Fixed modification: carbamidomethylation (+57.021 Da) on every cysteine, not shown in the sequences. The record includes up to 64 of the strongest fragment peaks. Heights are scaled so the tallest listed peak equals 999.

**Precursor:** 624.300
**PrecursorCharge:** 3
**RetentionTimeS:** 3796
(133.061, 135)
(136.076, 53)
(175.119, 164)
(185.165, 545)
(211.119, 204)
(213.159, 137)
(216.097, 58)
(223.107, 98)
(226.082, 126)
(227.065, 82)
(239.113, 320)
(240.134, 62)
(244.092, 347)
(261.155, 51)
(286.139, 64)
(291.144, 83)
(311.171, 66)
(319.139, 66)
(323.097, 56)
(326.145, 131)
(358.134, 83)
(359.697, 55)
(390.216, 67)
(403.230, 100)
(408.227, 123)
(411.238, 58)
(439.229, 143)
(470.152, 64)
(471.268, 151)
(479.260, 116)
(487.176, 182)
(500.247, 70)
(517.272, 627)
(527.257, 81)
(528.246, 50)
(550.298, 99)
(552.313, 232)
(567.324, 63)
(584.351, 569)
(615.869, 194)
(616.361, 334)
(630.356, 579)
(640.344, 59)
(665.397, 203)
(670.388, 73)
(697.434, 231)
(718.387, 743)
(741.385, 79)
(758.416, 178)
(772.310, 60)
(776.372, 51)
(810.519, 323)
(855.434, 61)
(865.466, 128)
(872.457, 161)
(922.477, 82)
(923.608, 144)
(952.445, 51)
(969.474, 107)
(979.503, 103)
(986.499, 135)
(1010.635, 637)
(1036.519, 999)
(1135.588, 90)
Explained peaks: y1 +R = 175.119; y3 +S[+27.9949]L = 403.230; y4 +N = 517.272; y5 +I = 630.356; y6 +Q = 758.416; y7 +N = 872.457; y8 +N = 986.499; y9²⁺ +L = 550.298; b2 +DQ = 244.092; b3 +N = 358.134; b4 +E = 487.176; b7 +IDG = 772.310; y4-NH3 = 500.247; y6-NH3 = 741.385; y7-NH3 = 855.434; y8-NH3 = 969.474; b2-H2O = 226.082; b2-NH3 = 227.065; b4-NH3 = 470.152; a2 = 216.097; int(IDG) = 286.139
Sequence: DQNEIDGLNNQINS[+27.9949]LR
Certainty: highly likely
Could also be: none
PTMs: formylation on S14; Calculated mass: 1869.8817 Da; Matched intensity: 30%; Backbone bonds with an ion: 11 of 15; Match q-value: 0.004; Source protein: Putative immunoreactive 43 kDa antigen PG32 (PBR_2501, D8DZE1); Residues: 217-232; Protein's organism: Segatella baroniae; Order not fixed by the main ion series: D1-Q2, I5-G7, S14-L15

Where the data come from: Biological source: Segatella baroniae B14. Conditions of this sample: strain: B14; material: cells; medium: M2-B. The proteins had been digested by trypsin. Instrument = Q Exactive HF; fragmentation = HCD.